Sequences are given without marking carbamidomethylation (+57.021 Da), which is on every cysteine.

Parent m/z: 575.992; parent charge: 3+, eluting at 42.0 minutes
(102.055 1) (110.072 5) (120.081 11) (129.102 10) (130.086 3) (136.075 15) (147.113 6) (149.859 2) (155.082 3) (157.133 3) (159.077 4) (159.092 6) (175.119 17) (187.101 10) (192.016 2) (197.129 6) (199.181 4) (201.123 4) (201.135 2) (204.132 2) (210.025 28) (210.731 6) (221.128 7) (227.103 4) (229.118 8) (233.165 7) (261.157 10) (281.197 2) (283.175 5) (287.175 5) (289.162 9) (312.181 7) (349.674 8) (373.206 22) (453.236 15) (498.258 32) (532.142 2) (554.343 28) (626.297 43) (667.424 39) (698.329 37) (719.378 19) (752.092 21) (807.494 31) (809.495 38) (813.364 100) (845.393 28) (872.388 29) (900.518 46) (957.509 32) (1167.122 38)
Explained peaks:
- y1, 147.113
- y2, 204.132
- y3, 261.157
- b6, 554.343
- b7, 667.424
- b9, 809.495
- y1-H2O, 129.102
- y1-NH3, 130.086
Ranked matches:
1) RLAAAALAAVQTAAADGGK (good, 90%)
Modified residues: none
Elemental formula: C73H128N24O24
Theoretical neutral mass: 1724.9533 Da
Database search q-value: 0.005
Neutral mass: 1724.954 Da

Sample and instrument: Sampled organism(s): Chlamydomonas reinhardtii. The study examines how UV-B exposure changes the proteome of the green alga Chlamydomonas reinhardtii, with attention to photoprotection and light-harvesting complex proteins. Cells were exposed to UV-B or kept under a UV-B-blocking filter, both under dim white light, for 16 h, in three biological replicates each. Recorded for this sample: material: cells, membrane-enriched pellet; treatment: control (UV-B blocked); time: 16 h; medium: High Salt Medium. Protein cleavage by trypsin. Instrument = Q Exactive HF.